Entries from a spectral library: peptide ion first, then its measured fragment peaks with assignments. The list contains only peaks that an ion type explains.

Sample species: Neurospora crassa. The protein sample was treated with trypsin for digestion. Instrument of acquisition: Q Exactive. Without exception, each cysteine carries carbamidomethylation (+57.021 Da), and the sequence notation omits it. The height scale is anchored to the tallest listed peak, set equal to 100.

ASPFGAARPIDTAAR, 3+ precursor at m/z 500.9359
101.072,2 internal GA-CO;
112.088,6 immonium R-NH3;
120.082,16 immonium F;
129.066,4 internal GA;
131.082,12 a2;
157.109,5 y1-H2O;
158.093,15 y1-NH3;
159.077,7 b2;
175.120,100 y1;
205.098,5 internal FG;
217.134,43 internal PF-CO;
229.130,5 y2-NH3;
245.129,5 internal PF;
276.134,3 internal FGA;
356.204,6 internal GAAR;
372.206,2 y7²⁺;
418.242,37 y4;
521.294,7 y10²⁺;
533.272,4 y5;
549.806,74 y11²⁺;
623.340,76 y12²⁺;
663.357,2 y13-NH3²⁺;
671.866,12 y13²⁺;
743.408,29 y7;
882.479,2 y8-NH3;
1081.571,2 y11-NH3
Reliability: 99%

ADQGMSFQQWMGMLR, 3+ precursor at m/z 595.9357
101.072,56 immonium Q;
104.053,31 immonium M;
120.081,100 immonium F;
158.093,19 y1-NH3;
159.078,18 a2;
159.092,92 immonium W;
175.119,72 y1;
187.071,20 b2;
419.243,8 y3;
476.265,89 y4;
607.307,62 y5;
793.387,65 y6;
921.438,25 y7
Reliability: 99%